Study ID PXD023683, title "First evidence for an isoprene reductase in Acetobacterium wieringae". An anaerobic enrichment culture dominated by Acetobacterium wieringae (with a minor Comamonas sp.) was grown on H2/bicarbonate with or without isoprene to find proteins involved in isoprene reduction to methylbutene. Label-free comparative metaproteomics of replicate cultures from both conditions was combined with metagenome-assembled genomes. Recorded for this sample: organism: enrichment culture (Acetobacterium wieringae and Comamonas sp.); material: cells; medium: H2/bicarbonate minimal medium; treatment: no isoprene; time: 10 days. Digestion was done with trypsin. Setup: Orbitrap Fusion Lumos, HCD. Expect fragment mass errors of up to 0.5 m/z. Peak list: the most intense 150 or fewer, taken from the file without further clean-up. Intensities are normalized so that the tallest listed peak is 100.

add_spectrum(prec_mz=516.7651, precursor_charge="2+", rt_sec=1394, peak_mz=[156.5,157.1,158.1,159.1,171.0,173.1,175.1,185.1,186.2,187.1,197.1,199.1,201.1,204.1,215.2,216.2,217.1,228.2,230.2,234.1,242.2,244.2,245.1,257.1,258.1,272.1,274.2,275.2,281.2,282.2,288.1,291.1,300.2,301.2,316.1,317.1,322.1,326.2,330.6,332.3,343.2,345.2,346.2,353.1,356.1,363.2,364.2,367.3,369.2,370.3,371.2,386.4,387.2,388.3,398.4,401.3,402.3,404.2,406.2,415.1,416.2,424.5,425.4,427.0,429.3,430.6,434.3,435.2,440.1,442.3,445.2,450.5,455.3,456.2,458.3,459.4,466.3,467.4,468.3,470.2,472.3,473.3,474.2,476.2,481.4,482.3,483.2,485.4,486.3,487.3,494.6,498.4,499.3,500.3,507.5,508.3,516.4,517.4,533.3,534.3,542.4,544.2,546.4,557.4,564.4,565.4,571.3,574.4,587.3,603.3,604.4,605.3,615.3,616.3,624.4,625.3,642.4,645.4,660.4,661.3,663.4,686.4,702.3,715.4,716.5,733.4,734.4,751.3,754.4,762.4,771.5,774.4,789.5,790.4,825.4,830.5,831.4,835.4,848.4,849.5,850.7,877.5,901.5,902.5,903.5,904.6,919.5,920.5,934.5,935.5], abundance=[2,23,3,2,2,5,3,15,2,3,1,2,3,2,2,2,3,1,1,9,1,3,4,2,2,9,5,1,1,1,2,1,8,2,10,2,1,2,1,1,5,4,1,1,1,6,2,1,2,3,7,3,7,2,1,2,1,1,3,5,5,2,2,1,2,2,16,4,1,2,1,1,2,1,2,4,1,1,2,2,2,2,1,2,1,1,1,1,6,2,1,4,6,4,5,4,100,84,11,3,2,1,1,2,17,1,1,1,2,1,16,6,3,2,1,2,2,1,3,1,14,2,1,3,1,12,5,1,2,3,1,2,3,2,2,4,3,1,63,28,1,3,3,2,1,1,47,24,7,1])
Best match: IADEAVAESK
How sure: 99%
Modifications: none | Chemical formula: C43H73N11O18 | Calculated monoisotopic mass: 1031.5135 Da | Error: +2.1 ppm | Matched intensity: 41% | Cleavages seen: 8 of 9 | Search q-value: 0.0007 | Stretches of unproven order: S9-K10
Fragment annotation: 848.4 y8, 919.5 y9, 849.5 y8 isotope, 920.5 y9 isotope, 157.1 a2, 604.4 y6, 434.3 y4, 185.1 b2, 733.4 y7, 533.3 y5, 272.1 a3, 234.1 y2, 300.2 b3, 363.2 y3, 605.3 y6 isotope, 734.4 y7 isotope, 830.5 y8-H2O, 345.2 y3-H2O, 435.2 y4 isotope, 534.3 y5 isotope, 715.4 y7-H2O, 901.5 y9-H2O, 216.2 y2-H2O, 902.5 y9-H2O isotope, 429.3 b4, 364.2 y3 isotope, 282.2 b3-H2O, 716.5 y7-H2O isotope